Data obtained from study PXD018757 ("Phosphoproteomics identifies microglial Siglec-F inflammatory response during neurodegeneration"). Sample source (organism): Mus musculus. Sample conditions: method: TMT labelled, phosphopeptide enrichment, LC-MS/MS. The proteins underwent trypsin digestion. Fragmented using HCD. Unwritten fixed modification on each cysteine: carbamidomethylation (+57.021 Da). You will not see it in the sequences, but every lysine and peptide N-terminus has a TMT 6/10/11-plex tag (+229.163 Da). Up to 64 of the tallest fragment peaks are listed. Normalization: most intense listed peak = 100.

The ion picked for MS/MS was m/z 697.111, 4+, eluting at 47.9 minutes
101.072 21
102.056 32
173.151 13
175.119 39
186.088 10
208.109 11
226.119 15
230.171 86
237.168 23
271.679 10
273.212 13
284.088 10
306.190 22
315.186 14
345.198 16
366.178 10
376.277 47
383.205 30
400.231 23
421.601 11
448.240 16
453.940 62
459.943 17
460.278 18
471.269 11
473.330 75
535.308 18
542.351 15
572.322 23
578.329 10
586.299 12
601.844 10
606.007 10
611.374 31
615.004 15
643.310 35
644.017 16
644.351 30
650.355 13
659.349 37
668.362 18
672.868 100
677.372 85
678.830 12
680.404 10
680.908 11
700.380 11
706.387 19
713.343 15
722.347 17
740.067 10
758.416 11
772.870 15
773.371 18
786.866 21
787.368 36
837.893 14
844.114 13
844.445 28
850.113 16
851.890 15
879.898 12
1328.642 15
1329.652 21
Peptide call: DACKKS[Phospho]PEQESVSTAPQR - 90%
Modified residues: phosphorylation on S6 | Chemical formula: C105[13C]12H197N29[15N]3O41PS | Calculated mass: 2784.4086 Da | Share of listed intensity explained: 26% | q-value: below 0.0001 | Neutral mass: 2784.415 Da | Order taken from the database: A2-S6, P7-S11, P16-Q17
Ions assigned: {"immonium Q": 101.072, "immonium E": 102.056, "y1": 175.119, "tag ion": 230.171, "b1": 345.198, "y3-NH3": 383.205, "y3": 400.231, "y4": 471.269, "y5": 572.322, "y6": 659.349, "b6-H3PO4²⁺": 680.404, "b6-H3PO4²⁺+i": 680.908, "y7": 758.416, "y12": 1328.642, "y12+i": 1329.652}